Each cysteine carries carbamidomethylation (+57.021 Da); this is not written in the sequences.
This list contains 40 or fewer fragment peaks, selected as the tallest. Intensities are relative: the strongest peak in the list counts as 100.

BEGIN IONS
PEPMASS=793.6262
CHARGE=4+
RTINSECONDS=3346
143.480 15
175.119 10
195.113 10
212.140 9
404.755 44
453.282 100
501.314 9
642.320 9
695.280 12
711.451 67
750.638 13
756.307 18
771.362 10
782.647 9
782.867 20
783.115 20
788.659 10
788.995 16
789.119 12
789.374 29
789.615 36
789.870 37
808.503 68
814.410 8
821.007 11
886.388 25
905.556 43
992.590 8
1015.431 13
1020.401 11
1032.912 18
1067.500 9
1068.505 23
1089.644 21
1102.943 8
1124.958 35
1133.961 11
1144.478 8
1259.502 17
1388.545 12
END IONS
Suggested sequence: RQVEEEDEEDELIEEATPSPPPIVVQR with a potassium ion in place of a proton (+37.956 Da) (unlocalised)
Assignment confidence: 90%
From protein: Chromosome condensation protein dpy-27 (dpy-27, P48996)
Peak identities:
175.119  y1 +R
501.314  y4 +VVQ
711.451  y6 +PI
808.503  y7 +P
404.755  y7^2
905.556  y8 +P
453.282  y8^2
992.590  y9 +S
1089.644  y10 +P
642.320  b5
771.362  b6 +E
886.388  b7 +D
1015.431  b8 +E
1144.478  b9 +E
1259.502  b10 +D
1388.545  b11 +E
1133.961  b19^2
1032.912  b17-H2O^2
1124.958  b19-H2O^2
789.119  precursor-H2O^4
789.374  precursor-NH3^4
195.113  int PP

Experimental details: This one is from Caenorhabditis elegans. Sample conditions: treatment: BS3 cross-linking; dose: 0.5 mM BS3; extract: in-gel trypsin digest of cross-linked bands. Proteolysis: trypsin. Tandem mass spectra were obtained on Orbitrap Ascend.